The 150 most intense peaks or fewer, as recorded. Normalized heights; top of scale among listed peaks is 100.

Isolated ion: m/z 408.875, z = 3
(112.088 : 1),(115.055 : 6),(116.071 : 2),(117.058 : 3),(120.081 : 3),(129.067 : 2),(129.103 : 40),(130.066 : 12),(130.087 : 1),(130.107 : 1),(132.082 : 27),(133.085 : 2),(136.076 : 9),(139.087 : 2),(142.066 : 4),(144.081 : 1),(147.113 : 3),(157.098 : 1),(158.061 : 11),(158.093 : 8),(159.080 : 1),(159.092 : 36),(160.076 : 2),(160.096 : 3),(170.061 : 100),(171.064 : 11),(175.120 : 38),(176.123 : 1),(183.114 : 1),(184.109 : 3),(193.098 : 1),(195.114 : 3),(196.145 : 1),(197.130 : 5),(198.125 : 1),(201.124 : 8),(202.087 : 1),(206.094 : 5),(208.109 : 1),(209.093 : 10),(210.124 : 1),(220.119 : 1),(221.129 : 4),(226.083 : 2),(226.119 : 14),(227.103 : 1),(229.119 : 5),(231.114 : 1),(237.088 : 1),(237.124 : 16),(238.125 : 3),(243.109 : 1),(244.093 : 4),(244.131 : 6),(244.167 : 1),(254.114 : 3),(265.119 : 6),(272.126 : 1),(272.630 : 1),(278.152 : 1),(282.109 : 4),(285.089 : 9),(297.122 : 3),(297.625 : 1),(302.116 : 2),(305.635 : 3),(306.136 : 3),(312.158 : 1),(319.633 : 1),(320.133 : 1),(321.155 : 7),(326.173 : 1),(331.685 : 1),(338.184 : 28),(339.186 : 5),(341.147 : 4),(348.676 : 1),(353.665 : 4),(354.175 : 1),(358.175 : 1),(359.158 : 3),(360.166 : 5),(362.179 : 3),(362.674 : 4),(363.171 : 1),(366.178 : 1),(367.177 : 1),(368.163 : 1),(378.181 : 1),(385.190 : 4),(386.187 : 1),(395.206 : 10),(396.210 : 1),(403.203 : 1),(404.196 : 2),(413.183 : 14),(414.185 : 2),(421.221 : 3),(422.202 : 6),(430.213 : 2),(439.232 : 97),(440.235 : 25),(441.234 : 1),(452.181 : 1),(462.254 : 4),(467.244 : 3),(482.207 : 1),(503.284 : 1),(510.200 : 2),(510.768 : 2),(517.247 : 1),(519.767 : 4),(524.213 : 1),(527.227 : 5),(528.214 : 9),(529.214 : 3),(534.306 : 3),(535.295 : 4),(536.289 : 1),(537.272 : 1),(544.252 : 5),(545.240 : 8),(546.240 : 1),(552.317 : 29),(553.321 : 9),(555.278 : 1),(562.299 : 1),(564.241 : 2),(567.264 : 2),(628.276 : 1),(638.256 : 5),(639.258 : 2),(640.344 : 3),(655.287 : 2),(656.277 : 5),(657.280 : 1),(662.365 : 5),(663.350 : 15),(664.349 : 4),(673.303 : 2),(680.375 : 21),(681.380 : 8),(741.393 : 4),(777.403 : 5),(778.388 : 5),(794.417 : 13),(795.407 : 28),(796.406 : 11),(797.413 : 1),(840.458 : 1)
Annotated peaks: 175.120 y1 +R | 338.184 y2 +Y | 439.232 y3 +T | 220.119 y3²⁺ | 552.317 y4 +I | 680.375 y5 +Q | 795.407 y6 +N[Deamidated] | 462.254 y7²⁺ +K | 519.767 y8²⁺ +D | 302.116 b2 +WD | 430.213 b3 +K | 545.240 b4 +N[Deamidated] | 673.303 b5 +Q | 158.093 y1-NH3 | 321.155 y2-NH3 | 421.221 y3-H2O | 422.202 y3-NH3 | 534.306 y4-H2O | 535.295 y4-NH3 | 662.365 y5-H2O | 663.350 y5-NH3 | 331.685 y5-H2O²⁺ | 777.403 y6-H2O | 778.388 y6-NH3 | 510.768 y8-H2O²⁺ | 413.183 b3-NH3 | 527.227 b4-H2O | 528.214 b4-NH3 | 655.287 b5-H2O | 656.277 b5-NH3 | 517.247 a4 | 403.203 parent-NH3³⁺ | 237.124 internal-TY-CO | 244.093 internal-N[Deamidated]Q | 244.131 internal-DK | 265.119 internal-TY | 359.158 internal-DKN[Deamidated] | 112.088 Imm-R-NH3 | 136.076 Imm-Y | 159.092 Imm-W | 160.096 Imm-W 13C | 176.123 y1 13C | 238.125 internal-TY-CO 13C | 339.186 y2 13C | 414.185 b3-NH3 13C | 440.235 y3 13C | 441.234 y3 13C2 | 529.214 b4-NH3 13C | 546.240 b4 13C | 553.321 y4 13C | 657.280 b5-NH3 13C | 664.349 y5-NH3 13C | 681.380 y5 13C | 796.406 y6 13C | 797.413 y6 13C2
Proposed peptide: WDKN[Deamidated]QITYR (confidence 0.99)
Modifications: deamidation on N4 | Formula: C55H81N15O17 | Calculated monoisotopic mass: 1223.5935 Da | Explained intensity: 54% | Backbone bonds with an ion: 8 of 8 | From protein: 72 kDa type IV collagenase (MMP2, P08253) | Residues: 119-127 | Taxon: Homo sapiens | Stretches of unproven order: none

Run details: The sample is from Homo sapiens. Digest: trypsin. Which fragmentation method? HCD.